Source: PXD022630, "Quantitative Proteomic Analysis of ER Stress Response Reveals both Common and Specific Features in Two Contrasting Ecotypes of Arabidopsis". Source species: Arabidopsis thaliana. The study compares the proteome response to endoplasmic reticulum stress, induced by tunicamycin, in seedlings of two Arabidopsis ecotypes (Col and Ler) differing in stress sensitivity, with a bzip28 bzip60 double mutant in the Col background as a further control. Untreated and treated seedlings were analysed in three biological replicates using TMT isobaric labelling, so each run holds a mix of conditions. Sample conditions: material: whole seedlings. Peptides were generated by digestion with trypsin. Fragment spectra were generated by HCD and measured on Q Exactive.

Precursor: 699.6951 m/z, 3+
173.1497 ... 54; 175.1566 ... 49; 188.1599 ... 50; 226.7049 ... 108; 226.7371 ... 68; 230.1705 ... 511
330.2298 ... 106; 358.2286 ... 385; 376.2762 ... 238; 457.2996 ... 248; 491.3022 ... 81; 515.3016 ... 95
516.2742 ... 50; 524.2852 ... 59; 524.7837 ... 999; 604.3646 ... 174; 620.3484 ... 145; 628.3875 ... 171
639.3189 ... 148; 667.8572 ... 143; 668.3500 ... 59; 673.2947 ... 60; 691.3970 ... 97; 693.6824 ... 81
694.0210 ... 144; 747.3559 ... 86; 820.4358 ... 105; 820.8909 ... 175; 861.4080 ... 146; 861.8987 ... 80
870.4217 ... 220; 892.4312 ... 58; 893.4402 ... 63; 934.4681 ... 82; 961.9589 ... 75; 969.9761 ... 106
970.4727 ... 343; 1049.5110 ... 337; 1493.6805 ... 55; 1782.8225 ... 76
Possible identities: {"(tmt)-QVFSEGGDTGNREDK(tmt)": "very high, 99%"}
Modifications: a TMT 6/10/11-plex tag on the N-terminus and a TMT 6/10/11-plex tag on K15
Elemental formula: C82[13C]8H143N23[15N]2O32
Precursor error: +4.5 ppm
Precursor neutral mass: 2096.063 Da
Order not shown by the fragments: G6-D8, T9-R12
Ions assigned: intact tag at 230.17 | a_1 at 330.23 | b_1 at 358.23 | y_1 at 376.28 | b_2 at 457.30 | y_2 at 491.30 | y_7-NH3++ at 516.27 | y_7++ at 524.78 | b_3 at 604.36 | y_3 at 620.35 | y_10++ at 639.32 | b_4 at 691.40 | precursor-H2O+++ at 693.68 | precursor-NH3+++ at 694.02 | y_12++ at 747.36 | b_5 at 820.44 | y_13++ at 820.89 | b_14++ at 861.41 | b_14++ iso1 at 861.90 | y_14++ at 870.42 | b_8 at 1049.51